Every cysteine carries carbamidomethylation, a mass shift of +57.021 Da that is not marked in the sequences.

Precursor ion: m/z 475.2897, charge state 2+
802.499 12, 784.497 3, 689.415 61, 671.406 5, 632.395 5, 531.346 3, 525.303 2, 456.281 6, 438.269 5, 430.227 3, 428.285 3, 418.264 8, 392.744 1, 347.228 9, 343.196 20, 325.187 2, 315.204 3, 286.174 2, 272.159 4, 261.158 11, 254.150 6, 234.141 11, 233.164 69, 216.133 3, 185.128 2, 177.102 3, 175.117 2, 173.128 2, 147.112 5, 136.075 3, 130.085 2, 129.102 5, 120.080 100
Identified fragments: 147.112 y1 +K; 234.141 y2 +S; 347.228 y3 +I; 418.264 y4 +A; 531.346 y5 +I; 632.395 y6 +T; 689.415 y7 +G; 802.499 y8 +L; 261.158 b2 +FL; 129.102 y1-H2O; 130.085 y1-NH3; 216.133 y2-H2O; 671.406 y7-H2O; 392.744 y8-H2O²⁺; 233.164 a2; 185.128 IA internal; 254.150 LGT-H2O internal; 272.159 LGT internal; 286.174 TIA internal; 343.196 GTIA internal; 120.080 imm(F)
Best match: FLGTIAISK - 99%
Share of listed intensity explained: 90%
Backbone bonds with an ion: 8 of 8
Neutral mass: 948.565 Da

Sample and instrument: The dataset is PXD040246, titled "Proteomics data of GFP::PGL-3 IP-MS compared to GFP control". Organism of origin: Caenorhabditis elegans. The sample: material: embryos; treatment: heat stress (26 °C); extract: GFP-Trap immunoprecipitation. Protease used: trypsin. The peptide ions were fragmented by HCD; the mass spectrometer was Orbitrap Exploris 480.